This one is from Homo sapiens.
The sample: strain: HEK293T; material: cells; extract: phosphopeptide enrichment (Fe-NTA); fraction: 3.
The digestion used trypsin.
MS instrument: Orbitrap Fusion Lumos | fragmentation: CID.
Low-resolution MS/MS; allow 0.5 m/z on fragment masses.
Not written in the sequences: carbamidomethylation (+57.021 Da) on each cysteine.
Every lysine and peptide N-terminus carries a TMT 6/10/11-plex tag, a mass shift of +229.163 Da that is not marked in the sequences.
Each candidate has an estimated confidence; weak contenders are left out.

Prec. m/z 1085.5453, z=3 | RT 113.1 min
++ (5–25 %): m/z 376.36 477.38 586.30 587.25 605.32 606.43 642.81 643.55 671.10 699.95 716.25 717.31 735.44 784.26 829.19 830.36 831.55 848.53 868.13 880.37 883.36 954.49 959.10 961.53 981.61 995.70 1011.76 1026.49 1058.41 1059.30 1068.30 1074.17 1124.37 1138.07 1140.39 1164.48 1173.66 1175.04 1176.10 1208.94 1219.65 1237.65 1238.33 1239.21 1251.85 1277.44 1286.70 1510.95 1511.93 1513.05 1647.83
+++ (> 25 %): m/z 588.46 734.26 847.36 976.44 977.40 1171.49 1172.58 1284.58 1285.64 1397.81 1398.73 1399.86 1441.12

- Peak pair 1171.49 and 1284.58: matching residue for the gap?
  The separation is 113.09, consistent with leucine or isoleucine (L/I) at residue mass 113.08.

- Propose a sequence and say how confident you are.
  LNEEDEVILLLDS(ph)DEELELEQTK
Match probability: 99%

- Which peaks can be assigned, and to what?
  y1 at 376.36, y2 at 477.38, b3 at 586.30, y3 at 605.32, y4-H2O at 716.25, y4-NH3 at 717.31, y4 at 734.26, y4 13C at 735.44, b5 at 830.36, b5 13C at 831.55, y5 at 847.36, y5 13C at 848.53, y13-H3PO4++ at 880.37, b14++ at 954.49, y6 at 976.44, b7 at 1058.41, b7 13C at 1059.30, b8 at 1171.49, b8 13C at 1172.58, b9 at 1284.58, b10 at 1397.81, b11 at 1510.95

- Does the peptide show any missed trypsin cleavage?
  It has none.

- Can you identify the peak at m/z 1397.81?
  m/z 1397.81 corresponds to b10, i.e. the first 10 residues (LNEEDEVILL), charge 1+.

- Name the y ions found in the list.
  y1, y2, y3, y4, y5 and y6.

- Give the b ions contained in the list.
  b3, b5, b7, b8, b9, b10, b11 and b14.